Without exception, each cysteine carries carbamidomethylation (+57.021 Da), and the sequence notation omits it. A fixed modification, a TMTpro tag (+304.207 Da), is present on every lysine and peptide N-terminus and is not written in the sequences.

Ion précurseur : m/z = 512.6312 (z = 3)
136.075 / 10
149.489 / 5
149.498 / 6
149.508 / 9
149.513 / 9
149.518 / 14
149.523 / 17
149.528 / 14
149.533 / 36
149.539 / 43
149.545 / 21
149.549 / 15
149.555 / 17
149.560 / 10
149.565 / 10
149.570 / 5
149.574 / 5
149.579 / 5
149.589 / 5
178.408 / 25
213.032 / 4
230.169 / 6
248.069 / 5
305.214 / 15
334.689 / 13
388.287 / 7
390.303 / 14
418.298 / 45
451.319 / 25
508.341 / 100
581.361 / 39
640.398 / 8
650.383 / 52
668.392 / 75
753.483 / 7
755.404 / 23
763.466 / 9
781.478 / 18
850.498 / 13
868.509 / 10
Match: IYSLSCGK
Confidence: 99%
Other possibilities: none close
Mods: only the fixed ones
Chemical formula: C56[13C]14H116N12[15N]4O19S
Mass error: +2.8 ppm
Bonds covered: 7 of 7
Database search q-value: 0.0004
Taxon: Homo sapiens
Residues the ladder does not order: none
Labelled peaks: imm. Y = 136.075, internal-SC = 248.069, intact tag = 305.214, y3^2 = 334.689, a1 = 390.303, b1 = 418.298, y1 = 451.319, y2 = 508.341, b2 = 581.361, a3 = 640.398, b3-H2O = 650.383, b3 = 668.392, a4 = 753.483, y4 = 755.404, b4-H2O = 763.466, b4 = 781.478, b5-H2O = 850.498, b5 = 868.509

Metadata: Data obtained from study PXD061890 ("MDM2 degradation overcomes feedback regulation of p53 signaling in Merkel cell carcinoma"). The sample is from Homo sapiens. Peptides were generated by digestion with trypsin. Instrument: Orbitrap Fusion Lumos; fragmentation: HCD.